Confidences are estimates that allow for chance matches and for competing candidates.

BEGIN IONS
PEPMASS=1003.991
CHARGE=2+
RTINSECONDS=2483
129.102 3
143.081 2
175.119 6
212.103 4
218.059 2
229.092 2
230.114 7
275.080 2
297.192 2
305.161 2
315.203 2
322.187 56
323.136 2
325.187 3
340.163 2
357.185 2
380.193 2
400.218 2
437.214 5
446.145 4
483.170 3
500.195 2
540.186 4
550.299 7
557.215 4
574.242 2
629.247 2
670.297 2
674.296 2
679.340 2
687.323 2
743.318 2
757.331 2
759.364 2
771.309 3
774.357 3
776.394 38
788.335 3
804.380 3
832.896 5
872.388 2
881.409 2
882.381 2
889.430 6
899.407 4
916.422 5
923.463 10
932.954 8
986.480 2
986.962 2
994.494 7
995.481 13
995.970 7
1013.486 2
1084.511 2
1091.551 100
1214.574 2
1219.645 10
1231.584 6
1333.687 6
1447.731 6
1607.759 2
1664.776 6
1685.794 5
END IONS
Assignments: 143.081 is b2, 175.119 is y1, 212.103 is b3-H2O, 218.059 is int GC[Carbamidomethyl], 229.092 is int NN, 230.114 is b3, 275.080 is int C[Carbamidomethyl]N, 297.192 is int KPA, 305.161 is y2-NH3, 322.187 is y2, 325.187 is b4-H2O, 357.185 is int NNK, 400.218 is b5, 437.214 is y3, 446.145 is int GC[Carbamidomethyl]NN, 550.299 is y4, 674.296 is b7, 679.340 is y5, 759.364 is y6-NH3, 771.309 is b8-NH3, 776.394 is y6, 788.335 is b8, 804.380 is y13²⁺, 832.896 is y14²⁺, 889.430 is y15²⁺, 899.407 is b9-NH3, 916.422 is b9, 923.463 is y7, 932.954 is y16²⁺, 994.494 is y8, 995.481 is p-NH3²⁺, 1013.486 is b10, 1084.511 is b11, 1091.551 is y9, 1214.574 is b12-NH3, 1219.645 is y10, 1231.584 is b12, 1333.687 is y11, 1447.731 is y12, 1607.759 is y13, 1664.776 is y14, 1685.794 is b16
Proposed sequence: AASLGC[Carbamidomethyl]NNKPAFPELDFR, 99%
Calculated monoisotopic mass: 2005.9680 Da
Neutral mass: 2005.967 Da
Order not fixed by the main ion series: none

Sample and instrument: Fragmentation used: HCD. The sample consists of synthetic peptides.